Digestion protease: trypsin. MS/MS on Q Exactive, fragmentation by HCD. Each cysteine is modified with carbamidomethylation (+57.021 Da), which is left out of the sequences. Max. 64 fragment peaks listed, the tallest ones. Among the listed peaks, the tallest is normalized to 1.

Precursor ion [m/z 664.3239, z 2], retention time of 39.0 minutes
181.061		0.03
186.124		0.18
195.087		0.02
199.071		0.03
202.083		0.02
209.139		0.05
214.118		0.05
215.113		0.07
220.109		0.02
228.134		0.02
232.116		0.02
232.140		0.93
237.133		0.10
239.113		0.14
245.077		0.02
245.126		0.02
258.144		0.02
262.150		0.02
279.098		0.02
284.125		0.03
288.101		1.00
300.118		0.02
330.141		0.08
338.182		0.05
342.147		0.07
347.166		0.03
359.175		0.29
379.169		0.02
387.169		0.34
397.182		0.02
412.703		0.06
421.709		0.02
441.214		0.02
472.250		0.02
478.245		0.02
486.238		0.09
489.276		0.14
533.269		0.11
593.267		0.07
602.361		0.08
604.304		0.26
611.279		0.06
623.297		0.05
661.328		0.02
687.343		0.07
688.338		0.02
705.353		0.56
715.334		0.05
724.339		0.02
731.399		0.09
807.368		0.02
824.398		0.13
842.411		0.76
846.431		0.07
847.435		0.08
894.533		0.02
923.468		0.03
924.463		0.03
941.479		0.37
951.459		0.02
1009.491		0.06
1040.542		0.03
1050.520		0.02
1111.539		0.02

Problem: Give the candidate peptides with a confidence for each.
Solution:
#1 [Acetyl]-MNVVHTASVDGR (99%)

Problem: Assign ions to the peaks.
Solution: 186.124 (NV-CO internal), 209.139 (VH-CO internal), 214.118 (NV internal), 215.113 (y2-NH3), 232.140 (y2), 237.133 (VH internal), 239.113 (HT internal), 258.144 (ASV internal), 288.101 (b2), 330.141 (y3-NH3), 338.182 (VHT internal), 347.166 (y3), 359.175 (a3), 387.169 (b3), 397.182 (HTAS internal), 412.703 (y8-H2O²⁺), 421.709 (y8²⁺), 486.238 (b4), 533.269 (y5), 604.304 (y6), 623.297 (b5), 687.343 (y7-H2O), 705.353 (y7), 724.339 (b6), 824.398 (y8-H2O), 842.411 (y8), 923.468 (y9-H2O), 924.463 (y9-H2O iso1), 941.479 (y9), 1040.542 (y10)
Likely co-fragmented peptide: ESTYDEIGGLSR/2 at m/z 663.81, with 262.150 (y2), 489.276 (y5), 602.361 (y6), 731.399 (y7), 846.431 (y8), 1009.491 (y9)